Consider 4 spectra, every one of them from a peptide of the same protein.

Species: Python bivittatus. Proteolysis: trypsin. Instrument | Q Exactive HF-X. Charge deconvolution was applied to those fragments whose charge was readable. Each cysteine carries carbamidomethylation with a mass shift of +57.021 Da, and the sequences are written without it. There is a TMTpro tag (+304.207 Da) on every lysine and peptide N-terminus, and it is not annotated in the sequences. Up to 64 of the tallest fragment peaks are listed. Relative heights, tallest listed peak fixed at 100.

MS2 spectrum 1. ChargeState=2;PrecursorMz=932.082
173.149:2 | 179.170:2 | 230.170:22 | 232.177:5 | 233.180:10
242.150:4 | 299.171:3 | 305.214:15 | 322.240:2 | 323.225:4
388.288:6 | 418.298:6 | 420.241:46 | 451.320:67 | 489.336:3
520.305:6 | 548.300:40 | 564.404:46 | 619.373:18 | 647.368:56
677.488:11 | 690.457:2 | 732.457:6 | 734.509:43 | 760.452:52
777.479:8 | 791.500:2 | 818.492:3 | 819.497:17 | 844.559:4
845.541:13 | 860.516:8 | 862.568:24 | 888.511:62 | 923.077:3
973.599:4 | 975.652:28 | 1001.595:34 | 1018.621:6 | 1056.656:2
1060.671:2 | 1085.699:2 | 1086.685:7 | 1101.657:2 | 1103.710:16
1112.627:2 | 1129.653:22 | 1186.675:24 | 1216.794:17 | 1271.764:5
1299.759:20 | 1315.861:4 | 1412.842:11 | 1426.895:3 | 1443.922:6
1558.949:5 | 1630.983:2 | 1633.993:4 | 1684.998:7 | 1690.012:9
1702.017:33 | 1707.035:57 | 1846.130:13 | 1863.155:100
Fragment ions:
- 451.320: y1
- 564.404: y2
- 677.488: y3
- 734.509: y4
- 862.568: y5
- 975.652: y6
- 1103.710: y7
- 1216.794: y8
- 1315.861: y9
- 1443.922: y10
- 420.241: b1
- 548.300: b2
- 647.368: b3
- 760.452: b4
- 888.511: b5
- 1001.595: b6
- 1129.653: b7
- 1186.675: b8
- 1299.759: b9
- 1412.842: b10
- 845.541: y5-NH3
- 1086.685: y7-NH3
- 1426.895: y10-NH3
- 1112.627: b7-NH3
- 520.305: a2
- 619.373: a3
- 732.457: a4
- 860.516: a5
- 973.599: a6
- 1101.657: a7
- 1271.764: a9
- 923.077: precursor-H2O^2
- 1863.155: precursor
- 242.150: int(LQ)
- 299.171: int(LQG)
- 305.214: intact tag
Hits:
1. DQVLQLQGILK (99%)

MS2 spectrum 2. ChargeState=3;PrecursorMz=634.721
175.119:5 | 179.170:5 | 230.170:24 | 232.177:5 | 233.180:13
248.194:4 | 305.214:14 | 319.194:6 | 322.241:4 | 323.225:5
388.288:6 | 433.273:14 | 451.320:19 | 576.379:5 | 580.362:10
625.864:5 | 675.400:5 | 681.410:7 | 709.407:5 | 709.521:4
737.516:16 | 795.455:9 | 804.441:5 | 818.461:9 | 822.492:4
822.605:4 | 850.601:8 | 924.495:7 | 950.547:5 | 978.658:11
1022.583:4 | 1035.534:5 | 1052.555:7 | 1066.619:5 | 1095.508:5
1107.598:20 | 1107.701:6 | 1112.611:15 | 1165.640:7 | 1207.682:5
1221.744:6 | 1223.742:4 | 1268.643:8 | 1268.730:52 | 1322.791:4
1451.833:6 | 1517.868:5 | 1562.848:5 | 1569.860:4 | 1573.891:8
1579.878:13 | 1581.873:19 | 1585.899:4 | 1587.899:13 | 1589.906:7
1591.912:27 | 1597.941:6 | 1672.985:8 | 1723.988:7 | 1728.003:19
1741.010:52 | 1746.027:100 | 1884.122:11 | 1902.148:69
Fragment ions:
- 451.320: y1
- 580.362: y2
- 681.410: y3
- 795.455: y4
- 924.495: y5
- 1052.555: y6
- 1165.640: y7
- 737.516: b1
- 850.601: b2
- 978.658: b3
- 1107.701: b4
- 1221.744: b5
- 1322.791: b6
- 1451.833: b7
- 1035.534: y6-NH3
- 709.521: a1
- 822.605: a2
- 1902.148: precursor
- 305.214: intact tag
Hits:
1. KIQENTEK (99%)

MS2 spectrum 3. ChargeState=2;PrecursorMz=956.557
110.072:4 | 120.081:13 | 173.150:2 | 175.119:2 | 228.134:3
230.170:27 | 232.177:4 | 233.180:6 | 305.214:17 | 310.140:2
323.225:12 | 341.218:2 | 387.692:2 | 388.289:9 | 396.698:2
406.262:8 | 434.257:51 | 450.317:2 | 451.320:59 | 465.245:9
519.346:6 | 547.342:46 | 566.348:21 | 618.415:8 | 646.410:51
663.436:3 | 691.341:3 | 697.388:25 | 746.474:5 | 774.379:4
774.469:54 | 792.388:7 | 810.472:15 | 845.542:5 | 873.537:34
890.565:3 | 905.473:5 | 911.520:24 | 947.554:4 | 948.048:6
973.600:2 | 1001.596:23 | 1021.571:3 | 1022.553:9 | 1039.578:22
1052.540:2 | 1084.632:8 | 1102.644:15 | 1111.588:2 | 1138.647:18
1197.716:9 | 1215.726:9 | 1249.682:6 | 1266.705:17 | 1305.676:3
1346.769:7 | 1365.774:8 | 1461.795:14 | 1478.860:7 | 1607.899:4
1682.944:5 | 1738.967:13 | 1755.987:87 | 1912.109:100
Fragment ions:
- 451.320: y1
- 566.348: y2
- 697.388: y3
- 810.472: y4
- 911.520: y5
- 1039.578: y6
- 1138.647: y7
- 1266.705: y8
- 1365.774: y9
- 1478.860: y10
- 434.257: b1
- 547.342: b2
- 646.410: b3
- 774.469: b4
- 873.537: b5
- 1001.596: b6
- 1102.644: b7
- 1215.726: b8
- 1346.769: b9
- 1461.795: b10
- 1021.571: y6-H2O
- 1022.553: y6-NH3
- 1249.682: y8-NH3
- 1084.632: b7-H2O
- 1197.716: b8-H2O
- 406.262: a1
- 519.346: a2
- 618.415: a3
- 746.474: a4
- 845.542: a5
- 973.600: a6
- 947.554: precursor-H2O^2
- 948.048: precursor-NH3^2
- 1912.109: precursor
- 228.134: int(VQ)
- 341.218: int(LVQ)
- 305.214: intact tag
Hits:
1. ELVQVQTLMDK (99%)

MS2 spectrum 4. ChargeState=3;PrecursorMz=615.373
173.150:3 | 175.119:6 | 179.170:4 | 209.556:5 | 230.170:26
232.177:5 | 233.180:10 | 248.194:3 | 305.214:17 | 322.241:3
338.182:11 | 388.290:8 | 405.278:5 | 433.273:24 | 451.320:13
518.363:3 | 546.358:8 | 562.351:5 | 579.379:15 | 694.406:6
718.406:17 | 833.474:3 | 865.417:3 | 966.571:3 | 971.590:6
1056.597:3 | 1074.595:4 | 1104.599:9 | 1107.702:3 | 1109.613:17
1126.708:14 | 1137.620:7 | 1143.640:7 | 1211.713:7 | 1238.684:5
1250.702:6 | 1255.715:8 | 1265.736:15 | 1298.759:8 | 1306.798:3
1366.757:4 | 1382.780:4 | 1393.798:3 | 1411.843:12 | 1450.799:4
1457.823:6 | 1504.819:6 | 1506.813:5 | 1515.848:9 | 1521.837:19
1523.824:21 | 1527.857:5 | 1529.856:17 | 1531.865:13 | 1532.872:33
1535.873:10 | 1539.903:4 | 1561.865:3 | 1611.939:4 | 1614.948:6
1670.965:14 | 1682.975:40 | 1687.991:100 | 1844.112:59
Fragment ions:
- 451.320: y1
- 579.379: y2
- 694.406: y3
- 1126.708: y4
- 1298.759: y6
- 1411.843: y7
- 433.273: b1
- 546.358: b2
- 718.406: b4
- 1265.736: b6
- 1393.798: b7
- 562.351: y2-NH3
- 405.278: a1
- 518.363: a2
- 1844.112: precursor
- 305.214: intact tag
Hits:
1. QIGDKDQK (99%)

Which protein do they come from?
Early endosome antigen 1 (EEA1, A0A9F5MV58).

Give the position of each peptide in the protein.
ELVQVQTLMDK (292-302), QIGDKDQK (580-587), DQVLQLQGILK (1001-1011), KIQENTEK (1086-1093).

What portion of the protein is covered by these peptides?
They cover 38 of 1474 residues (3%).